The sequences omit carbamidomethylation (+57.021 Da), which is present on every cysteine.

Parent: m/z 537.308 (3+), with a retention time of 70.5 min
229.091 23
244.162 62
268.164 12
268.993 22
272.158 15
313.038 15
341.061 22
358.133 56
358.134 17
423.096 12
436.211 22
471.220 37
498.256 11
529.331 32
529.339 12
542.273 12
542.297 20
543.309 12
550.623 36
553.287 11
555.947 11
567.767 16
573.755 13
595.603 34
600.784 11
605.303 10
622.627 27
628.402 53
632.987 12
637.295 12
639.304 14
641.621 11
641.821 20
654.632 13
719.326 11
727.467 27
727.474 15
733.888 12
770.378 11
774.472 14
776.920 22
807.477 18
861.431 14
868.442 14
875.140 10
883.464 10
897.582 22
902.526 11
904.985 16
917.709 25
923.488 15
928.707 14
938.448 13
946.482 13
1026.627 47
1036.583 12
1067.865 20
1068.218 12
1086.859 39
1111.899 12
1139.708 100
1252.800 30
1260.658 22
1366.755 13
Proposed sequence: NNEIIEGIVVSVVPK
Probability correct: 0.99
Explained intensity: 35%
Bonds covered: 10 of 14
From protein: DNA-directed RNA polymerase subunit Rpo7 (rpo7, A0A1R4A7W2)
Taxon: Cuniculiplasma divulgatum
Residues the ladder does not order: S11-V13, P14-K15
Interpreted peaks:
b2 229.09
y2 244.16
b3 358.13
b4 471.22
y5 529.33
y6 628.40
y7 727.47
b7 770.38
b8 883.46
y9 897.58
y10 1026.63
y11 1139.71
y12 1252.80
b13 1366.76

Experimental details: Species of origin: Cuniculiplasma divulgatum. Digestion protease: trypsin.